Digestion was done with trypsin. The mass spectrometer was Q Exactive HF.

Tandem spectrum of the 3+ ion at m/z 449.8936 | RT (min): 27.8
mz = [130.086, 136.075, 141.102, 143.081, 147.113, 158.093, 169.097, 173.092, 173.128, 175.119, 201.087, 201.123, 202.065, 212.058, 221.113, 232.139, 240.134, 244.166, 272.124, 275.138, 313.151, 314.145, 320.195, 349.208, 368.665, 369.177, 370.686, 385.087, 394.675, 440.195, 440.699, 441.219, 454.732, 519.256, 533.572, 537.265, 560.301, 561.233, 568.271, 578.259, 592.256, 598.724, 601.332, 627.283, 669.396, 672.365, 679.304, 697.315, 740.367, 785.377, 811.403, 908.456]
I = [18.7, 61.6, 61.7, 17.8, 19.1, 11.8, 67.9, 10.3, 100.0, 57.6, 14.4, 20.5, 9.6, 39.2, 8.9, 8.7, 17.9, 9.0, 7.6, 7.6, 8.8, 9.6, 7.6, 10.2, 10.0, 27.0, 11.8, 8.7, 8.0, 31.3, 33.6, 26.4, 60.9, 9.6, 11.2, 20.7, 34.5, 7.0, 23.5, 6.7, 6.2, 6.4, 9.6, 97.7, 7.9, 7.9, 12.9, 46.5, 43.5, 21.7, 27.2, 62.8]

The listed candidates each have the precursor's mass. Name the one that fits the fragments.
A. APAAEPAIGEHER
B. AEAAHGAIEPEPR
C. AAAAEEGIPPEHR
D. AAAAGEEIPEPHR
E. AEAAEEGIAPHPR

APAAEPAIGEHER, labeled A.

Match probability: 0.99
Fragment assignments: 141.102 a2, 143.081 int. AA, 158.093 y1-NH3, 169.097 b2, 173.092 int. AE-CO, 175.119 y1, 201.087 int. AE, 221.113 y3^2+, 240.134 b3, 272.124 int. AAE, 314.145 y5^2+, 369.177 int. PAAE, 370.686 y6^2+, 441.219 y3, 454.732 y8^2+, 519.256 y9^2+, 537.265 b6, 627.283 y5, 740.367 y6, 811.403 y7, 908.456 y8